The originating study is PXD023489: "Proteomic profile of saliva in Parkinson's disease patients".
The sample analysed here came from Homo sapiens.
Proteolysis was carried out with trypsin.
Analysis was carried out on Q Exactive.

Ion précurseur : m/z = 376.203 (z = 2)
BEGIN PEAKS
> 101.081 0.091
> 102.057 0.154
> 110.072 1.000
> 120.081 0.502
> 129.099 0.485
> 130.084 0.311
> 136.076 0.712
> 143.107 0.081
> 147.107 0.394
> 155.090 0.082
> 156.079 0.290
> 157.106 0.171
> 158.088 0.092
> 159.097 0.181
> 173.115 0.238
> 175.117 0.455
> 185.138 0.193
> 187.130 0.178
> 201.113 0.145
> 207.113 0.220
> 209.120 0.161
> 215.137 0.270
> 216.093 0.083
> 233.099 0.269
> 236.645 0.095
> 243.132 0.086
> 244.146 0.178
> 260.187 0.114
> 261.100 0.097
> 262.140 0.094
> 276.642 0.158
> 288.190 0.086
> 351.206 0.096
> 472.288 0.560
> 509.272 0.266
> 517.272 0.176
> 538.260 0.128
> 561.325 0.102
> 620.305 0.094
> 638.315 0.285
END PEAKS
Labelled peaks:
351.206  y3
509.272  y5
638.315  y6
243.132  b2
130.084  y1-NH3
620.305  y6-H2O
215.137  a2
120.081  immonium F
Peptide call: IESAGFK
Probability correct: 0.85
Other candidates: something unlisted (0.15)
Mods: none; Calculated monoisotopic mass: 750.3912 Da; Share of listed intensity explained: 20%; Bond coverage: 3 of 6; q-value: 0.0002; Precursor neutral mass: 750.391 Da; Termini: one end was not made by the enzyme; Residues the ladder does not order: S3-A4, G5-K7